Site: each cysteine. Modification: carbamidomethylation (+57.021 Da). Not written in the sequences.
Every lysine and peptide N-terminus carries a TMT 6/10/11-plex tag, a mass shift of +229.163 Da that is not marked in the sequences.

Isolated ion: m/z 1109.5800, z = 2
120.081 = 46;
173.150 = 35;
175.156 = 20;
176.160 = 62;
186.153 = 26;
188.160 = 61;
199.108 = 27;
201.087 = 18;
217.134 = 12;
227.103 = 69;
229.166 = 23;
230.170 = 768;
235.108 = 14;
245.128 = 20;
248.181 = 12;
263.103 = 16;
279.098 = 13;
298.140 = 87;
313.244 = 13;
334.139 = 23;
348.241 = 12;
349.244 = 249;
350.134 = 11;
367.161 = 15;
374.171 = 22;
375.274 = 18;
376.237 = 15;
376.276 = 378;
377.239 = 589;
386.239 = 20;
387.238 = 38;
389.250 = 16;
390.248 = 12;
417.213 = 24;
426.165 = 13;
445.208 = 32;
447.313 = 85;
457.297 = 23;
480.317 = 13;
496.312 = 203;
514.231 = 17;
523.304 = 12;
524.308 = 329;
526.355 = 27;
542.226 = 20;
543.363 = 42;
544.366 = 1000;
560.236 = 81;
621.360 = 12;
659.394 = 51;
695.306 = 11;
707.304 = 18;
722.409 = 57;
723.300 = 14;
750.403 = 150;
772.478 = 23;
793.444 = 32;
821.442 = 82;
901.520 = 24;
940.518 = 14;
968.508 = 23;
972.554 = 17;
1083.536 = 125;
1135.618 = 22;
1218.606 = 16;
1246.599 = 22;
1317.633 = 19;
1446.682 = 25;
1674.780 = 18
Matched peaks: 120.081 imm F, 199.108 internal PE-CO, 201.087 internal EA, 217.134 internal FP-CO, 227.103 internal PE, 230.170 cleaved tag, 235.108 internal YA, 245.128 internal FP, 263.103 internal FD, 279.098 internal DY, 298.140 internal PEA, 334.139 internal AFD, 349.244 a1+, 350.134 internal DYA, 374.171 internal FPE, 376.276 y1+, 377.239 b1+, 426.165 internal FDY, 445.208 internal FPEA, 447.313 y2+, 496.312 a2+, 524.308 b2+, 526.355 y3-H2O+, 544.366 y3+, 560.236 internal PEAFD, 621.360 b3+, 659.394 y4+, 722.409 a4+, 723.300 internal PEAFDY, 750.403 b4+, 772.478 y5+, 793.444 a5+, 821.442 b5+, 901.520 y6+, 940.518 a6+, 968.508 b6+, 972.554 y7+, 1083.536 b7+, 1135.618 y8+, 1218.606 a8+, 1246.599 b8+, 1317.633 b9+, 1446.682 b10+, 1674.780 b12+
Interpretation: FFPEAFDYAELDPAK
Confidence: 0.99
Other possibilities: none
Formula: C101[13C]8H154N18[15N]2O29
Calculated mass: 2217.1400 Da
Share of listed intensity explained: 89%
Cleavages seen: 14 of 14
Species: Mus musculus

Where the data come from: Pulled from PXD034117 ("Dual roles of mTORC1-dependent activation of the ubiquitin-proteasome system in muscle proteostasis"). The biological material was derived from Mus musculus. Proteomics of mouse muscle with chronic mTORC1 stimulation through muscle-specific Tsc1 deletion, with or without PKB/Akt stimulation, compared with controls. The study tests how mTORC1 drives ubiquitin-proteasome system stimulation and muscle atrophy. The sample: material: skeletal muscle. Proteins were cut into peptides with trypsin. Spectra were acquired on Q Exactive HF.